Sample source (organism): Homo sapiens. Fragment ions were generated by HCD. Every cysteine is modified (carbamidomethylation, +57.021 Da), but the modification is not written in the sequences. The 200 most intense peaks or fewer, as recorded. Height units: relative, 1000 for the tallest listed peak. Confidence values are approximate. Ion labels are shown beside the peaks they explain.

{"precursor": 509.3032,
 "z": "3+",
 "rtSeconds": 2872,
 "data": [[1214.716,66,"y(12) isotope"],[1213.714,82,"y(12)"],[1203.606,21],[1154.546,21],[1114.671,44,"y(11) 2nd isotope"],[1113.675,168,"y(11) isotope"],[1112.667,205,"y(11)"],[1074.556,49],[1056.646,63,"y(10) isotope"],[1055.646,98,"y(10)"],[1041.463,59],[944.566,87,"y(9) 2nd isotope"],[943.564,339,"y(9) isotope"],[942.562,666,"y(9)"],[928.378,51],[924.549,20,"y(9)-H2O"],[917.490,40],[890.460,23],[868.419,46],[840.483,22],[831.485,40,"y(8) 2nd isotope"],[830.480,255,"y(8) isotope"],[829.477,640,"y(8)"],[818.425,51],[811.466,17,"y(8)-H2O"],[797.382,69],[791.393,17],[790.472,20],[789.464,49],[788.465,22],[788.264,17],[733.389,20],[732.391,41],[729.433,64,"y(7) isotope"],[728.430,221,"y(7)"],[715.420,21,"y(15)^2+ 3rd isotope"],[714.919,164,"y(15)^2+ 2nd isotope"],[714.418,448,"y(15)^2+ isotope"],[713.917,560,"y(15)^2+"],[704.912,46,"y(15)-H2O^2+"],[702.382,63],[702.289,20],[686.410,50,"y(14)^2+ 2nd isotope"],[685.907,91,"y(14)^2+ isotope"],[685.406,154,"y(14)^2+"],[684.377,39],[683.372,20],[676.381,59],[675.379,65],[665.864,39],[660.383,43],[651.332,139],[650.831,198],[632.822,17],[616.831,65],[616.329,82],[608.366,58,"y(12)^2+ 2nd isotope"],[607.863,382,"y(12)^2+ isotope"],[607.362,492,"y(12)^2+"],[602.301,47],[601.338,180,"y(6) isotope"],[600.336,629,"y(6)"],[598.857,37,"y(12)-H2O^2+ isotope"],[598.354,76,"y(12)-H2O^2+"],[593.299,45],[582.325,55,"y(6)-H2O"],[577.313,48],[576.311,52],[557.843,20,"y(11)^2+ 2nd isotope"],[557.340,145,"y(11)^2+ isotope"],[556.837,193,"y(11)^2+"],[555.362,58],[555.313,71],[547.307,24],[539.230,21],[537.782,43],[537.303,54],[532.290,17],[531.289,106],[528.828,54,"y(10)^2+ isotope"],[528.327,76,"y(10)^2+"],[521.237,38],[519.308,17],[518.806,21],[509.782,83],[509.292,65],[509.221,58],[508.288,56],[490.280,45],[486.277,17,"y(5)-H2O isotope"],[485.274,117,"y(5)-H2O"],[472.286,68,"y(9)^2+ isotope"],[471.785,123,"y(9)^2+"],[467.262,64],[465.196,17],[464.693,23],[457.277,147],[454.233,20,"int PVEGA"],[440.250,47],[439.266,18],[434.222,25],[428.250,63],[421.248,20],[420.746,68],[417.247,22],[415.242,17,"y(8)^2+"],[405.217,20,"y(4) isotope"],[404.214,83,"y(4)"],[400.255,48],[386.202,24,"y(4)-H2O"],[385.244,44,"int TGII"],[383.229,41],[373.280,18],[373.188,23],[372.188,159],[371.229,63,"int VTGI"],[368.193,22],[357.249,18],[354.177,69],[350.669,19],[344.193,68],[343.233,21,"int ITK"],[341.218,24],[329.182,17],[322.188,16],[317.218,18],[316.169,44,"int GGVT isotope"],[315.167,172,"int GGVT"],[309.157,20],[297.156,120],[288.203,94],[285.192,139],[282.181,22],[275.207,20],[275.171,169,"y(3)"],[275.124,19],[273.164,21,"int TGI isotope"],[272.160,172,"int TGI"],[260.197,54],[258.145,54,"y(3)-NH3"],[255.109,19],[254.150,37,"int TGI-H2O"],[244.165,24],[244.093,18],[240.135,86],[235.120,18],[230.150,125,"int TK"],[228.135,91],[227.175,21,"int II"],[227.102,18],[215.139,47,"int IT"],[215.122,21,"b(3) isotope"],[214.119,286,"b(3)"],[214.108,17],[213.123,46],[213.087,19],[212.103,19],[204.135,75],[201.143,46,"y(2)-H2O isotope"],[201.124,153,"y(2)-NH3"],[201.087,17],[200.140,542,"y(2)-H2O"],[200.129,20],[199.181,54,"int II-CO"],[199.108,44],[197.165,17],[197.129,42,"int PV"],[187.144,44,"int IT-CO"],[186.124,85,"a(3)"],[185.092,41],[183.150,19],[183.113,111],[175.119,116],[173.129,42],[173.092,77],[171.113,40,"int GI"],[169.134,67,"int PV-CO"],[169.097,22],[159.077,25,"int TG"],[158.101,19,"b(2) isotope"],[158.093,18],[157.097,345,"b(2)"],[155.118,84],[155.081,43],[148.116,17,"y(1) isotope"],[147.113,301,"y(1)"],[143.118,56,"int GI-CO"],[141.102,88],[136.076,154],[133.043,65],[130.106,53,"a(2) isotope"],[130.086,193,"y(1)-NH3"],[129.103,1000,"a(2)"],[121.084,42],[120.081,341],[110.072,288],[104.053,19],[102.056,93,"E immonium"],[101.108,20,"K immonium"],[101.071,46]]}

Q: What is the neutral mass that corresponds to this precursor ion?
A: The neutral mass is 1524.888 Da, from (m/z − 1.00728) × 3.

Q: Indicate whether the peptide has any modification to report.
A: None.

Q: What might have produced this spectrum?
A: VGGVTGIITKPVEGAK (0.99)

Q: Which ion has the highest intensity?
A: m/z 129.103 is labelled a(2), which refers to the first 2 residues (VG), charge 1+, minus CO.

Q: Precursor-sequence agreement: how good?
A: With a calculated m/z of 509.3031, the error comes to +0.1 ppm.

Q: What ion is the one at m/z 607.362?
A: The ion observed at m/z 607.362 is y(12)^2+. It represents the last 12 residues (TGIITKPVEGAK), charge 2+.